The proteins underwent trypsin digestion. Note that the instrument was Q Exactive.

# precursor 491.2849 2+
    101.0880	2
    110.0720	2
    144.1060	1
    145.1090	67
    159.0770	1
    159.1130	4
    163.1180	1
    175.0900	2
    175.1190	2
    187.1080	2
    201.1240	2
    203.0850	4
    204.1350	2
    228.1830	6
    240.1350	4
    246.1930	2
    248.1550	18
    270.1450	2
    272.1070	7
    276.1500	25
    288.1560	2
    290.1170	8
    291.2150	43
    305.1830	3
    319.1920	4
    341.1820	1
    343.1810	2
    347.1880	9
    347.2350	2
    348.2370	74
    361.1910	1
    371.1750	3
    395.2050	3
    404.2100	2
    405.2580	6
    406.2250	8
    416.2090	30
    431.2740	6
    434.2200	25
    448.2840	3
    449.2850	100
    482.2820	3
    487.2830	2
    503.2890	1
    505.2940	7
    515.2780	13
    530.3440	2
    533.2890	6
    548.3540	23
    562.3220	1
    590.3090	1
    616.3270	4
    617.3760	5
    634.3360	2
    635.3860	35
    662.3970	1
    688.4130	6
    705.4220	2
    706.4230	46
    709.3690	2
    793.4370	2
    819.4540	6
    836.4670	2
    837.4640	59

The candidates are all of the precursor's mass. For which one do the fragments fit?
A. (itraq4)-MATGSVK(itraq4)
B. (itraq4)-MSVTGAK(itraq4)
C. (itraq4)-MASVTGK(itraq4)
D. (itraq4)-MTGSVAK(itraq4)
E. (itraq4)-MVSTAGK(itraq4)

C, i.e. (itraq4)-MASVTGK(itraq4).

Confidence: 99%
Peak identities: 291.22 y1, 348.24 y2, 449.29 y3, 548.35 y4, 635.39 y5, 706.42 y6, 276.15 b1, 347.19 b2, 434.22 b3, 533.29 b4, 634.34 b5, 431.27 y3-18, 530.34 y4-18, 617.38 y5-18, 688.41 y6-18, 416.21 b3-18, 515.28 b4-18, 616.33 b5-18, 248.16 a1, 319.19 a2, 406.23 a3, 505.29 a4, 482.28 precursor-18(2+), 159.08 internal AS, 159.11 internal SV-28, 187.11 internal SV, 201.12 internal VT, 270.15 internal SVT-18, 288.16 internal SVT, 145.11 cleaved tag